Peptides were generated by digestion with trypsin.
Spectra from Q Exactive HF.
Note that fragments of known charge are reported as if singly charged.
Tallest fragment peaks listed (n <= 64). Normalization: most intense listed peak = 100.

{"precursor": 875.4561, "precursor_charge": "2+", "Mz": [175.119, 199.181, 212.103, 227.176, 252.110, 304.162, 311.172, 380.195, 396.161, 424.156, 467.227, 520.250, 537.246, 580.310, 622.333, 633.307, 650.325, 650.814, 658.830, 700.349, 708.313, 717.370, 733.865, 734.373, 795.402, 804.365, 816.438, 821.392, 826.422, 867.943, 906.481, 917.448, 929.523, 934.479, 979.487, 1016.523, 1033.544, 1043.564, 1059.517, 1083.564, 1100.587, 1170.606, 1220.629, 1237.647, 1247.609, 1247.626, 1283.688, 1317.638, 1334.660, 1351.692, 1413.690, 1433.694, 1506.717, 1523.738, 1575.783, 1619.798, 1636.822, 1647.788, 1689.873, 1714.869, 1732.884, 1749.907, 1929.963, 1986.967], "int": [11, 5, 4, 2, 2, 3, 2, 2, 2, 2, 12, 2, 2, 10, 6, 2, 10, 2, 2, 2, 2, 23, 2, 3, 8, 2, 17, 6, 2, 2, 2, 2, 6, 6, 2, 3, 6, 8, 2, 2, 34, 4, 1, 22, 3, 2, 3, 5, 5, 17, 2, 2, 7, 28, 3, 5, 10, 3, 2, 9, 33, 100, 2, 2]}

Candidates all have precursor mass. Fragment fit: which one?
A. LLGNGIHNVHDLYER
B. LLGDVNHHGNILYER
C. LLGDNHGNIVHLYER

Answer: C
Matched b and y ions: 11 for A, 12 for B and 22 for C.

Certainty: 99%
Peak labels:
y1: 175.119
a2: 199.181
b2: 227.176
internal NH: 252.110
y2: 304.162
internal GDNH: 424.156
y3: 467.227
y4: 580.310
a6: 622.333
b6-NH3: 633.307
b6: 650.325
y5-NH3: 700.349
y5: 717.370
y12(2+): 733.865
b8-NH3: 804.365
y6: 816.438
b8: 821.392
a9: 906.481
b9-NH3: 917.448
y7: 929.523
b9: 934.479
b10-NH3: 1016.523
b10: 1033.544
y8: 1043.564
y9-NH3: 1083.564
y9: 1100.587
b11: 1170.606
y10-NH3: 1220.629
y10: 1237.647
b12: 1283.688
y11-NH3: 1334.660
y11: 1351.692
y13-NH3: 1506.717
y13: 1523.738
b14: 1575.783
y14-NH3: 1619.798
y14: 1636.822
precursor: 1749.907